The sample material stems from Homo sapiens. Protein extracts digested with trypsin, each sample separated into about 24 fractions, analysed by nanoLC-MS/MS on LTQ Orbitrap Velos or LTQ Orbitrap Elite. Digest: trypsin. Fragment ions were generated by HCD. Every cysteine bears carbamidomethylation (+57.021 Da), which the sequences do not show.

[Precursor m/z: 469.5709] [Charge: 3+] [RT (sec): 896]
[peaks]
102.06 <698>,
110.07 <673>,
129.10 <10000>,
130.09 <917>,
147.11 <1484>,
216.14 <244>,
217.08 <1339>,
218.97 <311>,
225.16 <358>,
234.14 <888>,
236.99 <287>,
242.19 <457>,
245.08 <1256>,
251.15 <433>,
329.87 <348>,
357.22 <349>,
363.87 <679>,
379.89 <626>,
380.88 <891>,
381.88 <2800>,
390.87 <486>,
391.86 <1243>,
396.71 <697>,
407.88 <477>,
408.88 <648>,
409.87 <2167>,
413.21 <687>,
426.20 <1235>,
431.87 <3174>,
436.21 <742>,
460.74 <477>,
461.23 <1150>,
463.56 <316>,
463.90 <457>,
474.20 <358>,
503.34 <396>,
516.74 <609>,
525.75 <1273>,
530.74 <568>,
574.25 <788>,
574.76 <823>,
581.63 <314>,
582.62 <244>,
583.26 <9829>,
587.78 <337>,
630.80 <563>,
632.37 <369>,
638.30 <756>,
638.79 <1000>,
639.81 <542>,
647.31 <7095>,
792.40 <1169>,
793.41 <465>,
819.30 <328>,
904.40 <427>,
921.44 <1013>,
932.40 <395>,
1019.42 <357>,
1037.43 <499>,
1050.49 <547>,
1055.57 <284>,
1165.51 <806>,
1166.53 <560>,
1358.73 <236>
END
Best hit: LKDEECERLSK, probability 99%
Modifications: only the fixed ones; Chemical formula: C57H99N17O22S; Calculated mass: 1405.6871 Da; Matched intensity: 72%; Order taken from the database: none
Assignments: E immonium = 102.06, y1-H2O = 129.10, y1-NH3 = 130.09, y1 = 147.11, y2-H2O = 216.14, int. DE-CO = 217.08, b2-NH3 = 225.16, y2 = 234.14, b2 = 242.19, int. DE = 245.08, b3 = 357.22, y6++ = 396.71, y10+++ = 431.87, y7++ = 461.23, precursor-H2O+++ = 463.56, precursor-NH3+++ = 463.90, y4 = 503.34, y8-H2O++ = 516.74, y8++ = 525.75, b8++ = 530.74, y9-H2O++ = 574.25, y9-NH3++ = 574.76, y9++ = 583.26, b10++ = 630.80, y5 = 632.37, y10-H2O++ = 638.30, y10-NH3++ = 638.79, y10++ = 647.31, y6 = 792.40, y7-NH3 = 904.40, y7 = 921.44, y8 = 1050.49, y9 = 1165.51